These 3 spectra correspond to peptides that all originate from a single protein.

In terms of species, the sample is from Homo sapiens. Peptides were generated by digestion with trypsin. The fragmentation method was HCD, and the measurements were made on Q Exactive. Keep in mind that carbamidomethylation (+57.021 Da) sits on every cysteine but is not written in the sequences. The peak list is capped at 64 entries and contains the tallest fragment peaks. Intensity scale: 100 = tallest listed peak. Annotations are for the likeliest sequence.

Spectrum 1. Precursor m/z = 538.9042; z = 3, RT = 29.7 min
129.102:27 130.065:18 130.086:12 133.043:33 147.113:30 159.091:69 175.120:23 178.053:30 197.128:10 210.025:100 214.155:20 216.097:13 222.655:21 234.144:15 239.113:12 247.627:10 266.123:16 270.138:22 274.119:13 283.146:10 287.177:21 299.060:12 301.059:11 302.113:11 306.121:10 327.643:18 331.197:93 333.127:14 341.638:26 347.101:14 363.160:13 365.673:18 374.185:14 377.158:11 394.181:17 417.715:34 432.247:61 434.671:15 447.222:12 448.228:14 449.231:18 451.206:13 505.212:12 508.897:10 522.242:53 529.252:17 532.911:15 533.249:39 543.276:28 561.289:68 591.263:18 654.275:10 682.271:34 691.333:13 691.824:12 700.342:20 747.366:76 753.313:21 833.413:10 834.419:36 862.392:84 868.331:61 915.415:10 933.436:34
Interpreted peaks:
y1-H2O 129.102
y1-NH3 130.086
imm(C(cam)) 133.043
y1 147.113
imm(W) 159.091
y2 234.144
b3 266.123
int. DW-CO 274.119
int. DW 302.113
y3 331.197
b7-NH3++ 333.127
b7++ 341.638
int. CAD 347.101
y6-NH3++ 365.673
y6++ 374.185
b8++ 377.158
b4 394.181
y4 432.247
b9++ 434.671
b5 451.206
b6-NH3 505.212
b6 522.242
y5-H2O 543.276
y5 561.289
a7 654.275
b7 682.271
y6 747.366
b8 753.313
y7 862.392
b9 868.331
y8-H2O 915.415
y8 933.436
Suggested sequence: GAHQGACADWETPSK
Confidence in the match: high
Also possible: none close

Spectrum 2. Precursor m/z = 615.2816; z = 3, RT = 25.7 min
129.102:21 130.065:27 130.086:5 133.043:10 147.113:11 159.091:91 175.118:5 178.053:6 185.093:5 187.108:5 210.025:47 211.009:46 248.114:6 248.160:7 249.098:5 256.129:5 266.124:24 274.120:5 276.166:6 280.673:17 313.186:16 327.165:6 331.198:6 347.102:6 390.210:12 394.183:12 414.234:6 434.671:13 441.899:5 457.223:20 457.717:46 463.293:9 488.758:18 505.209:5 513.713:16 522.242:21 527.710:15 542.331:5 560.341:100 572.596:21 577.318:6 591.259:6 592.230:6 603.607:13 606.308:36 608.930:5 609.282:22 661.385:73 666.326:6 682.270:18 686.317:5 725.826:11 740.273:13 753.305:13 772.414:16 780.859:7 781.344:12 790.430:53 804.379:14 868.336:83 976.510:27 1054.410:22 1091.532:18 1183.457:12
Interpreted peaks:
y1-H2O 129.102
y1-NH3 130.086
imm(C(cam)) 133.043
y1 147.113
imm(W) 159.091
int. PS 185.093
b3-H2O 248.114
y2 248.160
b3 266.124
y5++ 280.673
int. PSK 313.186
y6++ 331.198
int. CAD 347.102
b4 394.183
int. TPSK 414.234
b9++ 434.671
y4 463.293
y8++ 488.758
b6-NH3 505.209
b6 522.242
b10++ 527.710
y5-H2O 542.331
y5 560.341
y15+++ 572.596
b11++ 592.230
p-H2O+++ 609.282
y6 661.385
b7 682.270
y13++ 725.826
b8 753.305
y7-H2O 772.414
y14-H2O++ 780.859
y14-NH3++ 781.344
y7 790.430
b9 868.336
y8 976.510
b10 1054.410
y9 1091.532
b11 1183.457
Suggested sequence: GAHQGACADWETPSKTK
Confidence in the match: high
Also possible: none close

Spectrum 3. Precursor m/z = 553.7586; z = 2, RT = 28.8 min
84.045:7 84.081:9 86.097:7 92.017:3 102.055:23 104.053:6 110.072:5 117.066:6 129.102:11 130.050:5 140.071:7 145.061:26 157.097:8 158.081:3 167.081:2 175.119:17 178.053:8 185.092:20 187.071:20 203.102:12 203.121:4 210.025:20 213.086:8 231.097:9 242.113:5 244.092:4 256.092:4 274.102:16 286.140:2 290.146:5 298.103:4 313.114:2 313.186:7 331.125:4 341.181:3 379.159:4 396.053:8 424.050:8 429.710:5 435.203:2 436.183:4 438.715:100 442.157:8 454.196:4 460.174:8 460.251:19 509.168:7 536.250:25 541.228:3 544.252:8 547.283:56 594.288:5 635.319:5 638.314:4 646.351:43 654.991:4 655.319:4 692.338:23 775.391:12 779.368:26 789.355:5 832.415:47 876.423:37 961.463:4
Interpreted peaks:
imm(E-H2O) 84.045
a1 102.055
imm(M) 104.053
y1 175.119
a2 203.102
b2-H2O 213.086
b2 231.097
int. PSG 242.113
int. TPS 286.140
int. PSGV 341.181
y8-H2O++ 429.710
y3 435.203
y8++ 438.715
b5-H2O 454.196
y4 536.250
y5 635.319
y6 692.338
y7 779.368
y8 876.423
Suggested sequence: ETPSGVTMER
Confidence in the match: high
Also possible: none close

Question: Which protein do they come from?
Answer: Zinc finger protein 317 (ZNF317, Q96PQ6).

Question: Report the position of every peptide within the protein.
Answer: GAHQGACADWETPSK (121-135), GAHQGACADWETPSKTK (121-137), ETPSGVTMER (149-158).

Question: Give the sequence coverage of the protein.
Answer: In residues: 27 of 595, or 5%.